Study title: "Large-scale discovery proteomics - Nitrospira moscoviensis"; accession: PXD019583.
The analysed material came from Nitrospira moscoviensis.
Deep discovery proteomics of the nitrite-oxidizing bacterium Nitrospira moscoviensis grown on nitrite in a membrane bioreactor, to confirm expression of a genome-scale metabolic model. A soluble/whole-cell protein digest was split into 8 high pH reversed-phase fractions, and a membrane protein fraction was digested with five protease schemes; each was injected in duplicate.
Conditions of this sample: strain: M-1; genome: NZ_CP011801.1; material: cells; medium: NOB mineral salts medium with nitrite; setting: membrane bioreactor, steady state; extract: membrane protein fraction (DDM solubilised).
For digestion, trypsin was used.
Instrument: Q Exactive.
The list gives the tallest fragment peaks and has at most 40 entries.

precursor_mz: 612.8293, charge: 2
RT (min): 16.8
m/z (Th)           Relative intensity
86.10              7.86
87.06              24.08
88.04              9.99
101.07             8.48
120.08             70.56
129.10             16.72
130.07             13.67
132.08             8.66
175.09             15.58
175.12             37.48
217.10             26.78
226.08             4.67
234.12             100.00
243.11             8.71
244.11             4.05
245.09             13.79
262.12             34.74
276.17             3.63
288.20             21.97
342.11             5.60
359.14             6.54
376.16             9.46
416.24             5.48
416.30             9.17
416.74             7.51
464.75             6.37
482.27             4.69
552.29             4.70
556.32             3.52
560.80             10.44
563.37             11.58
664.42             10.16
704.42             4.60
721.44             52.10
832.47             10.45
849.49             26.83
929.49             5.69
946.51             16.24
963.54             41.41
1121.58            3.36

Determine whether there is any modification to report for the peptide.
Nope.

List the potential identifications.
NFNQGTFKIR
Certainty: very high

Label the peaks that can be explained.
y1 (175.12); y2 (288.20); y3 (416.30); y4 (563.37); y5 (664.42); y6 (721.44); y7 (849.49); y8 (963.54); y8 2+ (482.27); b2 (262.12); b3 (376.16); y6-NH3 (704.42); y7-NH3 (832.47); y7-H2O 2+ (416.24); y7-NH3 2+ (416.74); y8-NH3 (946.51); b2-H2O (244.11); b2-NH3 (245.09); b3-NH3 (359.14); a1 (87.06); a2 (234.12); int. NQ (243.11); int. FK (276.17); Imm-L/I (86.10); Imm-Q (101.07); Imm-F (120.08)

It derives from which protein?
Putative Nitrite oxidoreductase, cytochrome c containing membrane subunit (NITMOv2_3640, A0A0K2GHE3), residues 89 to 98.

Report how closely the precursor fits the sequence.
Calculated m/z: 612.8278; error: +2.4 ppm.